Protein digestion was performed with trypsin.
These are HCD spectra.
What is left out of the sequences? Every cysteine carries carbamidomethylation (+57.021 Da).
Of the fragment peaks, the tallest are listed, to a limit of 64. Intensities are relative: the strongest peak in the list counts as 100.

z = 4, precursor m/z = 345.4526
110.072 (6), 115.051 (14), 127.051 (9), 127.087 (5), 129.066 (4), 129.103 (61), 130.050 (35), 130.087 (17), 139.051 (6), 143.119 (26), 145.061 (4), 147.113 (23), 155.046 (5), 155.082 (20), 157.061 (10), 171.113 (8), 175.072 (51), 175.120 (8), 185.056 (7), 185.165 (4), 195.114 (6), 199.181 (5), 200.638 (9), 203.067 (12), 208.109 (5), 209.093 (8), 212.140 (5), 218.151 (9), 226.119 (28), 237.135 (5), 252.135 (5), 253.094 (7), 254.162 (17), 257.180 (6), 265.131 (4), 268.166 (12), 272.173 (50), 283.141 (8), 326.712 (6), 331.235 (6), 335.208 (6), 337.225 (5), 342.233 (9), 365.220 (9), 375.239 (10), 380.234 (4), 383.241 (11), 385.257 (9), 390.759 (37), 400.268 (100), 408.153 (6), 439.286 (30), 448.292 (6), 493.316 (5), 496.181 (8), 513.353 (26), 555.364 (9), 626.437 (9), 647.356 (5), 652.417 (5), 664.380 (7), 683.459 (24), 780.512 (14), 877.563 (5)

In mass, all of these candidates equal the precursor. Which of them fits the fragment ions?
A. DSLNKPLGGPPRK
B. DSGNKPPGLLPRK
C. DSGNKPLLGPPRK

Answer B: DSGNKPPGLLPRK.

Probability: 0.99
Fragment annotation:
SG-H2O internal: 127.051
PG-CO internal: 127.087
y1-H2O: 129.103
y1-NH3: 130.087
GL-CO internal: 143.119
SG internal: 145.061
y1: 147.113
PG internal: 155.082
GL internal: 171.113
a2: 175.072
b2-H2O: 185.056
PP internal: 195.114
y3^2+: 200.638
b2: 203.067
PPG internal: 252.135
PR internal: 254.162
y4^2+: 257.180
PGL internal: 268.166
y6^2+: 342.233
PPGL internal: 365.220
y3-NH3: 383.241
y7^2+: 390.759
y3: 400.268
y8^2+: 439.286
y4: 513.353
y5: 626.437
y6: 683.459
y7: 780.512
y8: 877.563